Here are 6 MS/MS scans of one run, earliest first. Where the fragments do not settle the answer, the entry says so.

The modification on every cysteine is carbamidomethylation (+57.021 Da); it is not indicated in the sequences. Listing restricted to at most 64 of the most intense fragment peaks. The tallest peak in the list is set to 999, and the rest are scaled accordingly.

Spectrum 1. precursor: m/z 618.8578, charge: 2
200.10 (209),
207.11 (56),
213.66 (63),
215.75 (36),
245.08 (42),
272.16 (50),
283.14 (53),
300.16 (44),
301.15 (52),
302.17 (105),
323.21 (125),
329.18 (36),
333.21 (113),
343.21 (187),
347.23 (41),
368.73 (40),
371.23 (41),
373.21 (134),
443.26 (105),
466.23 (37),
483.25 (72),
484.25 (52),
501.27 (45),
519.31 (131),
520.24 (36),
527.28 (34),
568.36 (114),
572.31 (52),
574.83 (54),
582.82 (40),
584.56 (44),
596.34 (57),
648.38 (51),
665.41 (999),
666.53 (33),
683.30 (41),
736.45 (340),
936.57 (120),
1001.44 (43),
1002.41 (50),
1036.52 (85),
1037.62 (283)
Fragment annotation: 200.10 -> b2+ | 272.16 -> int. K[Lactyl]A | 283.14 -> b3-H2O+ | 301.15 -> b3+ | 302.17 -> int. TK[Lactyl] | 323.21 -> int. PPK | 333.21 -> y6++ | 343.21 -> y3+ | 368.73 -> y7++ | 373.21 -> int. TK[Lactyl]A | 483.25 -> b4-H2O+ | 501.27 -> b4+ | 519.31 -> y9++ | 568.36 -> y5+ | 572.31 -> b5+ | 574.83 -> y10-NH3++ | 648.38 -> y6-NH3+ | 665.41 -> y6+ | 736.45 -> y7+ | 936.57 -> y8+ | 1037.62 -> y9+
ID: AQTK[Lactyl]APPKPAR
Certainty: fairly confident
Modifications: lactylation on K4 | Backbone bonds with an ion: 6 of 10

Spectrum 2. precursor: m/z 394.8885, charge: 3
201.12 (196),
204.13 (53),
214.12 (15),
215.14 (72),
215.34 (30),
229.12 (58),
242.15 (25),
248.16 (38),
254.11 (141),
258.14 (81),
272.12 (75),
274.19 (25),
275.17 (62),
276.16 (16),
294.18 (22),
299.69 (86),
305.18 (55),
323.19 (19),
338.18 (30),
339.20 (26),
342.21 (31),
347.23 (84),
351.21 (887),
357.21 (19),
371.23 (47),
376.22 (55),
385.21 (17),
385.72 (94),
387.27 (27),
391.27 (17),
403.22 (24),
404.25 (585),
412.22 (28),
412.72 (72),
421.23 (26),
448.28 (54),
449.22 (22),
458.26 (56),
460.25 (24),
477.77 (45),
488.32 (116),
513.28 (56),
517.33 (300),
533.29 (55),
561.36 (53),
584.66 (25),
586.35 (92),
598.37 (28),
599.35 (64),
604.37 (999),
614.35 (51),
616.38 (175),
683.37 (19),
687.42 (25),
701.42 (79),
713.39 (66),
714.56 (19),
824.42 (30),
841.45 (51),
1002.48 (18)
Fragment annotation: 201.12 -> a2+ | 204.13 -> y2+ | 229.12 -> b2+ | 305.18 -> y3+ | 376.22 -> y4+ | 412.22 -> y7-H2O++ | 412.72 -> y7-NH3++ | 421.23 -> y7++ | 477.77 -> y8++ | 513.28 -> y5+ | 533.29 -> y9-H2O++ | 713.39 -> y6+ | 824.42 -> y7-NH3+ | 841.45 -> y7+
ID: VEIQK[Lactyl]HATGK
Certainty: leaning

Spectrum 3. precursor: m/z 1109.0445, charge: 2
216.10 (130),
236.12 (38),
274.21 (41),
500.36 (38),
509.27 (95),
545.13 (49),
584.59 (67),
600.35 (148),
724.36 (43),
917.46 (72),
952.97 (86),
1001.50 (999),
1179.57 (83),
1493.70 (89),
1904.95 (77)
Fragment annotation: 216.10 -> b2+ | 509.27 -> int. PPGGK[Lactyl] | 600.35 -> y5+ | 724.36 -> b7+ | 917.46 -> y8+ | 952.97 -> y18++ | 1001.50 -> y19++ | 1179.57 -> y10+ | 1493.70 -> y14+ | 1904.95 -> y18+
ID: TNPPGGK[Lactyl]GSGIFDESTPVQTR
Certainty: doubtful

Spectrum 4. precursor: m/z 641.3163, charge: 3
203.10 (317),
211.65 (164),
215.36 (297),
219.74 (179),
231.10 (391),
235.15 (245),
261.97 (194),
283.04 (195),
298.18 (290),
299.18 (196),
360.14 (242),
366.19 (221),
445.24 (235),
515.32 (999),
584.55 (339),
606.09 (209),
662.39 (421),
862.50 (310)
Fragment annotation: 203.10 -> a2+ | 231.10 -> b2+ | 298.18 -> int. PK[Lactyl] | 360.14 -> b3+ | 445.24 -> int. FPK[Lactyl] | 515.32 -> y4+ | 662.39 -> y5+ | 862.50 -> y7+
ID: TEEIAEEEETVFPK[Lactyl]AK
Certainty: doubtful

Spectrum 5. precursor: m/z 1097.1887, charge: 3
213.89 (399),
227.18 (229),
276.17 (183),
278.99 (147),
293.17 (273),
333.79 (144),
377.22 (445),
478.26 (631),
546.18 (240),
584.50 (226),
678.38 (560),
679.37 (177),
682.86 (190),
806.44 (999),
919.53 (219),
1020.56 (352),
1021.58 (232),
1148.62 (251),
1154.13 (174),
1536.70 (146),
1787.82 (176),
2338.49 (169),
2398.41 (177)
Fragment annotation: 227.18 -> b2+ | 276.17 -> y2+ | 377.22 -> y3+ | 478.26 -> y4+ | 678.38 -> y5+ | 806.44 -> y6+ | 1020.56 -> y8+ | 1148.62 -> y9+
ID: LLEDGEDFNLGDALDSSNSM[Oxidation]QTIQK[Lactyl]TTTR selected as M+2
Certainty: tentative

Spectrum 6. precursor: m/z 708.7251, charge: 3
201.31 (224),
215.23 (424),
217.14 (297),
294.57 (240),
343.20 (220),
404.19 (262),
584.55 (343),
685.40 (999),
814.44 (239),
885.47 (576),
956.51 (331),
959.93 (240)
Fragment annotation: 217.14 -> a2+ | 343.20 -> y5++ | 685.40 -> y5+ | 814.44 -> y6+ | 885.47 -> y7+ | 956.51 -> y8+
ID: MIAGQVLDINLAAEPK[Lactyl]VNR
Certainty: tentative

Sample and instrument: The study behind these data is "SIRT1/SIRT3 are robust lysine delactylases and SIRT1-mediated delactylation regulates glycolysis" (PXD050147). Species of origin: Homo sapiens. Experimental condition: strain: HepG2; material: cells; health: hepatoblastoma; genotype: wild type; extract: lysine lactylation peptide enrichment (pan anti-Kla). The protease used was trypsin. MS2 spectra: HCD, acquired on Q Exactive HF.